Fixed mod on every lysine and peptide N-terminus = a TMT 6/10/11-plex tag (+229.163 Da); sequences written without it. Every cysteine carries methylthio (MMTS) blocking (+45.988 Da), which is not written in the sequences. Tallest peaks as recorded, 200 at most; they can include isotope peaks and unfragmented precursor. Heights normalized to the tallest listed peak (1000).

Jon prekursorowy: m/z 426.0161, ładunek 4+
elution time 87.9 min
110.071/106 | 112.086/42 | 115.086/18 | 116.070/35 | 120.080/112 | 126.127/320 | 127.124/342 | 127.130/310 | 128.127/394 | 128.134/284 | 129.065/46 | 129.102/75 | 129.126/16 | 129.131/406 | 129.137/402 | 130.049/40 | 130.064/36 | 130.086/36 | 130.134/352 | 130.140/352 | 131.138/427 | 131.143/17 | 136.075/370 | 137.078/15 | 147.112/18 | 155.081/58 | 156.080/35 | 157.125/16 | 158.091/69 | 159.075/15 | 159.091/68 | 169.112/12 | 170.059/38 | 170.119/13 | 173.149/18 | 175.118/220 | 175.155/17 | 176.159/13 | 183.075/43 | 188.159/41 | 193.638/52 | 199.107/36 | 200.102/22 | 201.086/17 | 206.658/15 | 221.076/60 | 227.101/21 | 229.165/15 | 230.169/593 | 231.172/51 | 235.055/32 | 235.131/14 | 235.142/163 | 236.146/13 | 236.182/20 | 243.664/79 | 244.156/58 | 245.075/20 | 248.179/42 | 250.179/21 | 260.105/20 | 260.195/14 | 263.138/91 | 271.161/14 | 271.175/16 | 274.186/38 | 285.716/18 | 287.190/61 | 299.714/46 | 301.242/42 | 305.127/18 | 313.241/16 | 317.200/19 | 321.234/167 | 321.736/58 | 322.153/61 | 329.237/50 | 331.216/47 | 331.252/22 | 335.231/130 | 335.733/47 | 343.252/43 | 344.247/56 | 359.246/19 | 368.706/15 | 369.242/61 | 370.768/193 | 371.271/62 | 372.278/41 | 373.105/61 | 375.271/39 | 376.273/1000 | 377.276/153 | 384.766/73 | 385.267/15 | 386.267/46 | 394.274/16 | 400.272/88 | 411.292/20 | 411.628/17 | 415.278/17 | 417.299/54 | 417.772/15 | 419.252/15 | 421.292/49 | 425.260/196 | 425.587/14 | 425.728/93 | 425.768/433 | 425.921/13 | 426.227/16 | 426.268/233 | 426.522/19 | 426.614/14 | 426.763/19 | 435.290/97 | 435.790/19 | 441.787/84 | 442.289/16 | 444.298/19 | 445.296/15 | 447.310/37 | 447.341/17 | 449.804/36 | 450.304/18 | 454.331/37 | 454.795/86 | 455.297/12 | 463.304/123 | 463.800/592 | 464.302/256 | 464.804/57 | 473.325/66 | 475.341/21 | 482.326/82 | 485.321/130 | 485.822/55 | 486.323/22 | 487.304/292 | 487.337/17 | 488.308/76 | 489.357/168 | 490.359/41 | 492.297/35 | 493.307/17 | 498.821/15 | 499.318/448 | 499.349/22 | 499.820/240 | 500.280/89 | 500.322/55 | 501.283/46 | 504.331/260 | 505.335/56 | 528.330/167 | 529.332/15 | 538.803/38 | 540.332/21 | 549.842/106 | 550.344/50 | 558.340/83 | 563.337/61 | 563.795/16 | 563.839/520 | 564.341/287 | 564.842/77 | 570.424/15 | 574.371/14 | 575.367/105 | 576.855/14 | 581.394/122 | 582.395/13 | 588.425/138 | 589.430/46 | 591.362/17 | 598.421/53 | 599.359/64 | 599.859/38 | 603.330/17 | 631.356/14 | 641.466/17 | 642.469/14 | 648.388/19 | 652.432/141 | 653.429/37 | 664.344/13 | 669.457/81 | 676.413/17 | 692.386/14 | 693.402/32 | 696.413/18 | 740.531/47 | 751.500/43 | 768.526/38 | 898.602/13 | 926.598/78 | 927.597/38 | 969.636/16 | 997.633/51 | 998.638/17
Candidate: RIVAVTGAEAQK (firm, 99%)
Bonds covered: 11 of 11
Annotated peaks: y1 (376.27), cleaved tag (230.17), b7^2+ (463.80), b9^2+ (563.84), b8^2+ (499.32), reporter ion (131.14), reporter ion (129.13), reporter ion (129.14), reporter ion (128.13), reporter ion (130.13), reporter ion (130.14), reporter ion (127.12), reporter ion (126.13), reporter ion (127.13), y2-17 (487.30), b9^2+ 13C (564.34), reporter ion (128.13), y2 (504.33), b7^2+ 13C (464.30), b8^2+ 13C (499.82), y1 13C (377.28), b4-17 (652.43), b4^2+ (335.23), b3-17 (581.39), y3 (575.37), b6^2+ (435.29), b7-18^2+ (454.80), y3-17 (558.34), b2-17 (482.33), b4 (669.46), b7 (926.60), b9^2+ 13C2 (564.84), y2-17 13C (488.31), b5^2+ (384.77), b10^2+ (599.36), y2-17^2+ (244.16), b7^2+ 13C2 (464.80), y2 13C (505.34), b8^2+ 13C2 (500.32), b3 (598.42), b1^2+ (193.64), b8 (997.63), cleaved tag 13C (231.17), b4^2+ 13C (335.73), a5 (740.53), b1 (386.27), b3^2+ (299.71), internal GA (129.07), b5-17 (751.50), internal AE-18 (183.08), imm(R-17) (112.09), b7 13C (927.60), b10^2+ 13C (599.86), b5 (768.53), b4-17 13C (653.43), y2-18 (486.32), b2 (499.35), internal AQ (200.10), b2^2+ (250.18), y1-17 (359.25), b6^2+ 13C (435.79), a4 (641.47), internal AE (201.09), b8 13C (998.64), reporter ion (131.14), a8 (969.64), reporter ion (129.13), internal TG (159.08), a3 (570.42), b5^2+ 13C (385.27), a4 13C (642.47), a7 (898.60), b3-17 13C (582.40), b7-18^2+ 13C (455.30)

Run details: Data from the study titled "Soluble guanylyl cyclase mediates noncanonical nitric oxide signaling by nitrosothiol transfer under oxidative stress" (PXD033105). Species in the dataset: Mus musculus and Rattus norvegicus. Peptides were produced with trypsin as the protease. The data come from Q Exactive HF.